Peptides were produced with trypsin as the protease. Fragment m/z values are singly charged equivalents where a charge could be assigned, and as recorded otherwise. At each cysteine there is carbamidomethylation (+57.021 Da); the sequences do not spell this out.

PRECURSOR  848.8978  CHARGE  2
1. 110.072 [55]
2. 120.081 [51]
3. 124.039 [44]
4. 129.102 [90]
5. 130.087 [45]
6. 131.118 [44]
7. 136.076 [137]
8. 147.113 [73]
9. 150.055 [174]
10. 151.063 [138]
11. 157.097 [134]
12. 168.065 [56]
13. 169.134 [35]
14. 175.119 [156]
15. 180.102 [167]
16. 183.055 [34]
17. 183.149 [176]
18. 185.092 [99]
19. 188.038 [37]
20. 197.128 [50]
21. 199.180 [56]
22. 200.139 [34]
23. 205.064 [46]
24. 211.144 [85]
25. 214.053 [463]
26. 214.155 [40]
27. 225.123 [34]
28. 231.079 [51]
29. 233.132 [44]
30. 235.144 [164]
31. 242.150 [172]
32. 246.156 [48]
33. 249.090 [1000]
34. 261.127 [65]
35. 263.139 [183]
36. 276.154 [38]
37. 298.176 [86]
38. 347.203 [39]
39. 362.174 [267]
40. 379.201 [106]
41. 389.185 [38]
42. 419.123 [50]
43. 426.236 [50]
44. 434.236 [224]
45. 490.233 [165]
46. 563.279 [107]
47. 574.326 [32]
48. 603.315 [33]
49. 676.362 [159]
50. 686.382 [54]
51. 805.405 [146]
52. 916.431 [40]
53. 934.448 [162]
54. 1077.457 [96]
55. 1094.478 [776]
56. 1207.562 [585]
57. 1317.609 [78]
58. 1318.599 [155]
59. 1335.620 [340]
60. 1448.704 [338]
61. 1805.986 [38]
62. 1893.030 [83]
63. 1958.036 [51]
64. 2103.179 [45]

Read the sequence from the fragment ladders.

The neutral mass is 1695.781 Da for the 2+ precursor at m/z 848.8978.

y ladder, read from the C-terminal end, beginning with water plus a proton (19.018):
y1 175.119: +156.101 = R
y2 246.156: +71.037 = A
y3 347.203: +101.047 = T
y4 434.236: +87.033 = S
y5 563.279: +129.043 = E
y6 676.362: +113.083 = L/I
y7 805.405: +129.043 = E
y8 934.448: +129.043 = E
y9 1094.478: +160.030 = C(+57.02)
y10 1207.562: +113.084 = L/I
y11 1335.620: +128.058 = Q
y12 1448.704: +113.084 = L/I
Step from the final y ion to the whole peptide (MH+): 248.08 = possibly M(+15.99) + T (order not shown)

b series, reading in from the N-terminus, initial value a proton (1.007):
b2 249.090: +248.083 = possibly M(+15.99) + T (order not shown)
b3 362.174: +113.084 = L/I
b4 490.233: +128.059 = Q
b5 603.315: +113.082 = L/I

Putting the steps together: [gap 248.083]LQLCEELESTAR. This is not a full sequence. Leu and Ile weigh the same, so both are written L.

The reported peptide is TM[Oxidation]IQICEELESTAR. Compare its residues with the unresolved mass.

The gap of 248.083 is TM[Oxidation], calculated 248.083.
The whole peptide comes to 1695.781 Da, against 1695.781 measured.

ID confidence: very high, 99%
Peaks accounted for: 175.119 [y1+] | 185.092 [b2-CH4SO+] | 214.155 [int(IQ-CO)] | 231.079 [b2-H2O+] | 233.132 [int(M[Oxidation]I-CO)] | 242.150 [int(IQ)] | 246.156 [y2+] | 249.090 [b2+] | 261.127 [int(M[Oxidation]I)] | 298.176 [b3-CH4SO+] | 347.203 [y3+] | 362.174 [b3+] | 389.185 [int(M[Oxidation]IQ)] | 419.123 [int(CEE)] | 426.236 [b4-CH4SO+] | 434.236 [y4+] | 490.233 [b4+] | 563.279 [y5+] | 603.315 [b5+] | 676.362 [y6+] | 805.405 [y7+] | 916.431 [y8-H2O+] | 934.448 [y8+] | 1077.457 [y9-NH3+] | 1094.478 [y9+] | 1207.562 [y10+] | 1317.609 [y11-H2O+] | 1318.599 [y11-NH3+] | 1335.620 [y11+] | 1448.704 [y12+]